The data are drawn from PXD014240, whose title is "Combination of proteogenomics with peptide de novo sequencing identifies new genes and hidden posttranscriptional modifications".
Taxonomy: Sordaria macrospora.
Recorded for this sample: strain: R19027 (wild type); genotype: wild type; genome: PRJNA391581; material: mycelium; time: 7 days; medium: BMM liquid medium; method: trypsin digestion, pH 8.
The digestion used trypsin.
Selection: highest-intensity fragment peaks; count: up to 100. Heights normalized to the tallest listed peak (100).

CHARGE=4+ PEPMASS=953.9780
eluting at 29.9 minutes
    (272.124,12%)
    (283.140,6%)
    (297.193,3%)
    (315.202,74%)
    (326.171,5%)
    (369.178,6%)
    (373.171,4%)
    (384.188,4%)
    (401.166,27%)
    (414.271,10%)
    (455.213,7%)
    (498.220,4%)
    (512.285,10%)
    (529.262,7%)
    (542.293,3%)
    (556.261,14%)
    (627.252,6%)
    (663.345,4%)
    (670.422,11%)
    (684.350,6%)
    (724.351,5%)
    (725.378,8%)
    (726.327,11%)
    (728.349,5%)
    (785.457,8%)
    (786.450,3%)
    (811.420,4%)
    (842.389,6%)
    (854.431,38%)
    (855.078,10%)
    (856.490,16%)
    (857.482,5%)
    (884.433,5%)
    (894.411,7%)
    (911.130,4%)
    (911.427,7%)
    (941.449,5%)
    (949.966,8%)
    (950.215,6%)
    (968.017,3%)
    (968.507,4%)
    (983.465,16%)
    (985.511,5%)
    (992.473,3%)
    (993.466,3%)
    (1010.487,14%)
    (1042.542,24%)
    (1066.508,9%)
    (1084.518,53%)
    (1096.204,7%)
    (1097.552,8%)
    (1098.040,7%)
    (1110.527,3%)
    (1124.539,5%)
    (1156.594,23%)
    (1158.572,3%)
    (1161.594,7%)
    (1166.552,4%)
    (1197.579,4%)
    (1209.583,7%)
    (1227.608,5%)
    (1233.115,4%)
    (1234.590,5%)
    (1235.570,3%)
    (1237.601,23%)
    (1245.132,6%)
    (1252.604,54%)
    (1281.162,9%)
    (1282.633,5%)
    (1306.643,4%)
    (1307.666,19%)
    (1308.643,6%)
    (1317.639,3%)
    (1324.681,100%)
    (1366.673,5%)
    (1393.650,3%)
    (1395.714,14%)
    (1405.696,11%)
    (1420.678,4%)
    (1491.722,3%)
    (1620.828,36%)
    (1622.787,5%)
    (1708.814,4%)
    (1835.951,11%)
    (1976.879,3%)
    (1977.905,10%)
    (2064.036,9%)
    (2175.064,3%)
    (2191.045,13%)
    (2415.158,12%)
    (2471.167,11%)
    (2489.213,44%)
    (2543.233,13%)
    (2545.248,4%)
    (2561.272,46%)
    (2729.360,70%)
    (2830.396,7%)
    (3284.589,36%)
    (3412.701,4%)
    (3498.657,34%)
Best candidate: AEAEKPVEETPAPAAEEEVKSPGAAPANGEADQKVPAK (prob. 0.99)
PTMs: none
Calculated mass: 3811.8752 Da
Precursor error: +2.0 ppm
Share of listed intensity explained: 77%
Cleavages seen: 24 of 37
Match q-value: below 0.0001
Protein's organism: Sordaria macrospora
Neutral mass: 3811.883 Da
Fragment ions:
ion	m/z
b3	272.124
internal PAN	283.140
y3-H2O	297.193
y3	315.202
internal PVE	326.171
internal PAAE	369.178
a4	373.171
b4	401.166
y4	414.271
internal PVEE	455.213
internal PAAEE	498.220
b5	529.262
internal PVEET	556.261
y6	670.422
b7	725.378
y7	785.457
b8	854.431
y8	856.490
y20++	968.017
y9-NH3	968.507
b9	983.465
y10	1042.542
b10-H2O	1066.508
b10	1084.518
y11	1156.594
y23++	1161.594
b24++	1209.583
y12	1227.608
b12-H2O	1234.590
b12-NH3	1235.570
b12	1252.604
y26++	1281.162
y13-NH3	1307.666
y13	1324.681
y14	1395.714
b29-H2O++	1405.696
b14	1420.678
b15	1491.722
y17	1620.828
y19	1835.951
b19	1977.905
y21	2064.036
b21-H2O	2175.064
b25-H2O	2471.167
b25	2489.213
y26-H2O	2543.233
y26	2561.272
y28	2729.360
y29	2830.396
y33	3284.589
y34	3412.701
b35	3498.657